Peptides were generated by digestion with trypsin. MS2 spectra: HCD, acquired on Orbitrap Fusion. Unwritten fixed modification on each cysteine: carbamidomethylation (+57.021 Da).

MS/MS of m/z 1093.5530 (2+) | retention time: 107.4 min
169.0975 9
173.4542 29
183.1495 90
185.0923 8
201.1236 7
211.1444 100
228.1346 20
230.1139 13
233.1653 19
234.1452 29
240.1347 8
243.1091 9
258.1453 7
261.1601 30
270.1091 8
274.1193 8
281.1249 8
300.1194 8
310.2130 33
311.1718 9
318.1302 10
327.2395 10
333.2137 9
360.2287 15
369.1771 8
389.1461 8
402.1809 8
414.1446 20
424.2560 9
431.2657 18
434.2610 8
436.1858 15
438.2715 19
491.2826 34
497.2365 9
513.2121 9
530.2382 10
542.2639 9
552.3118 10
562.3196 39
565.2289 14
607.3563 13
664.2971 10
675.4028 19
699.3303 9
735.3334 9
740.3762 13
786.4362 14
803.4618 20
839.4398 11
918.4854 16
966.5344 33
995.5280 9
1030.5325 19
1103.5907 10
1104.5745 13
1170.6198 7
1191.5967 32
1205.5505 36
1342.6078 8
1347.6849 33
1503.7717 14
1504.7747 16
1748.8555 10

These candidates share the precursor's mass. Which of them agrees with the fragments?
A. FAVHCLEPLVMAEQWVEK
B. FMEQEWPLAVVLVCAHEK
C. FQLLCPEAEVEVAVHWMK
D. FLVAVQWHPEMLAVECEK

Choose D, FLVAVQWHPEMLAVECEK. b and y ions matched: 0 for A, 0 for B, 0 for C and 9 for D.

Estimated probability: 90%
Fragment ions: 1205.5505 -> y(10); 261.1601 -> b(2); 233.1653 -> a(2); 431.2657 -> b(4); 1504.7747 -> b(13)-H2O; 360.2287 -> b(3); 436.1858 -> y(3); 565.2289 -> y(4); 664.2971 -> y(5); 735.3334 -> y(6); 1342.6078 -> y(11); 258.1453 -> y(2)-H2O